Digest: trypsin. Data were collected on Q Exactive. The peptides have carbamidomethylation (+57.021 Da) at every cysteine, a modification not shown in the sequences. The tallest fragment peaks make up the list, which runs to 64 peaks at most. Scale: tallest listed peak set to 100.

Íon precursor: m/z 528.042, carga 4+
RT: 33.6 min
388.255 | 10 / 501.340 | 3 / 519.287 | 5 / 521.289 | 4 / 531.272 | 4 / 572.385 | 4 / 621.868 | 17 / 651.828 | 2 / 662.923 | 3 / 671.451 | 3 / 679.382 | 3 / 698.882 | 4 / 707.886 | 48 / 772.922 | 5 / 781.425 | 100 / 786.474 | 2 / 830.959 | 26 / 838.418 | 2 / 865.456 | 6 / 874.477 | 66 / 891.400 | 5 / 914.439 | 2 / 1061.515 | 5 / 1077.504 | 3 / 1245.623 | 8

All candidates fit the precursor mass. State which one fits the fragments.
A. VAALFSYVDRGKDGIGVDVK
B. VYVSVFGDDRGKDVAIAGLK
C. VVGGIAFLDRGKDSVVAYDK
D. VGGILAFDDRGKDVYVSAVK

VYVSVFGDDRGKDVAIAGLK, choice B. Count of matched b and y ions: 1 for A, 12 for B, 0 for C and 0 for D.

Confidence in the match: 99%
Assignments: {"y4": 388.26, "y5": 501.34, "y15+++": 521.29, "y6": 572.39, "y12++": 621.87, "y7": 671.45, "y13++": 679.38, "y14-H2O++": 698.88, "y14++": 707.89, "y15-NH3++": 772.92, "y15++": 781.43, "y8": 786.47, "y16++": 830.96, "y17-H2O++": 865.46, "y17++": 874.48}